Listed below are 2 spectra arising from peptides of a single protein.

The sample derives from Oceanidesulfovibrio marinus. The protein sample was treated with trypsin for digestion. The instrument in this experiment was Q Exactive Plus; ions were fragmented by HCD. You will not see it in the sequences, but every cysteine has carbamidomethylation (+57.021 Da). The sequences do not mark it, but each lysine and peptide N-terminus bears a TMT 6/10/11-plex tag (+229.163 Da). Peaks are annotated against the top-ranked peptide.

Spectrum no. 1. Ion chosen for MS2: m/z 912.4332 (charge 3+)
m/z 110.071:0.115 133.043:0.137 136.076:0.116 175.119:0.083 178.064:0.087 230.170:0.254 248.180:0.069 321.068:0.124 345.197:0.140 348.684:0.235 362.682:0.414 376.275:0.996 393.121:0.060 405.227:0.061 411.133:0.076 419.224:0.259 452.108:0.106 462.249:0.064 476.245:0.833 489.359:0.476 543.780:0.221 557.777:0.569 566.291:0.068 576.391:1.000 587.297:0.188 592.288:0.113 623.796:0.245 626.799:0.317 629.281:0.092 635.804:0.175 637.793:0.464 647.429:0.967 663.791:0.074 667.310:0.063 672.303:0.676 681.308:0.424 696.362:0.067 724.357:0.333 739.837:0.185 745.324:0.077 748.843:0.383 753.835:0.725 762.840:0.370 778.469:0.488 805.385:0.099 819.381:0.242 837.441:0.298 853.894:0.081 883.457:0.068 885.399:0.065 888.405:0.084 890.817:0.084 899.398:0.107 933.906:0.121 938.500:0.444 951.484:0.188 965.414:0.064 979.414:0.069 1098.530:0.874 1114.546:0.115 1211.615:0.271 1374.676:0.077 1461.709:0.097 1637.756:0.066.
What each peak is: 110.071 H immonium; 133.043 C(cam) immonium; 136.076 Y immonium; 230.170 whole tag; 321.068 internal-CC; 345.197 b1; 362.682 b4(2+); 376.275 y1; 393.121 internal-YCS-H2O; 411.133 internal-YCS; 419.224 b5(2+); 452.108 internal-CCM; 476.245 b6(2+); 489.359 y2; 557.777 b7(2+); 576.391 y3; 587.297 b3; 629.281 b8-NH3(2+); 637.793 b8(2+); 647.429 y4; 672.303 b9-H2O(2+); 681.308 b9(2+); 696.362 a4; 724.357 b4; 753.835 b10-H2O(2+); 762.840 b10(2+); 778.469 y5; 819.381 b11(2+); 837.441 b5; 899.398 b12(2+); 938.500 y6; 951.484 b6; 979.414 b13(2+); 1098.530 y7; 1114.546 b7; 1211.615 y8; 1374.676 y9; 1461.709 y10; 1637.756 b11
Interpretation: DQNHLNYCSYICCMASLK
Reliability: 99%

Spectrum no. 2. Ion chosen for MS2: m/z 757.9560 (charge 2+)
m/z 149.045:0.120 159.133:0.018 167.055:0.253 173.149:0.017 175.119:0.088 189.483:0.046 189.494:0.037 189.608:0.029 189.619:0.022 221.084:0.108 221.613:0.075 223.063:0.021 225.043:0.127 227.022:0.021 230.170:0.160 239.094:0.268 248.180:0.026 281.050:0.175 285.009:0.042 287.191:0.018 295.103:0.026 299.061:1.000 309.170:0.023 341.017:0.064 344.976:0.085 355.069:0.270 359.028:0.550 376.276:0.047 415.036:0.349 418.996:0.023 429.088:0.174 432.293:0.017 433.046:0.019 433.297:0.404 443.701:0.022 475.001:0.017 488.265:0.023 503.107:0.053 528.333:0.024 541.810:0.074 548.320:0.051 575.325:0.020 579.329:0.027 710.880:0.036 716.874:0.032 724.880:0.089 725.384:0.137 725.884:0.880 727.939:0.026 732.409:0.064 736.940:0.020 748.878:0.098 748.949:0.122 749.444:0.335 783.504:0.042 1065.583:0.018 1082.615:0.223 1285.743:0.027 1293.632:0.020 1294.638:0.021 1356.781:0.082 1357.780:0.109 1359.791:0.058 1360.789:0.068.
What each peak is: 230.170 whole tag; 287.191 b1; 376.276 y1; 433.297 y2; 528.333 b3; 541.810 b8(2+); 548.320 y3; 732.409 y5; 748.949 precursor-H2O(2+); 749.444 precursor-NH3(2+); 783.504 b5; 1065.583 b8-NH3; 1082.615 b8
Interpretation: GQIVRPSDGK
Reliability: 99%

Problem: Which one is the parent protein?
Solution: CoB--CoM heterodisulfide reductase iron-sulfur subunit A family protein (DQK91_00235, A0A6P1ZKR0).

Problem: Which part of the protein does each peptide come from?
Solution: GQIVRPSDGK (224-233), DQNHLNYCSYICCMASLK (248-265).

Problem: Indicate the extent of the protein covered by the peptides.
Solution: The covered part amounts to 28 of 411 residues (7%).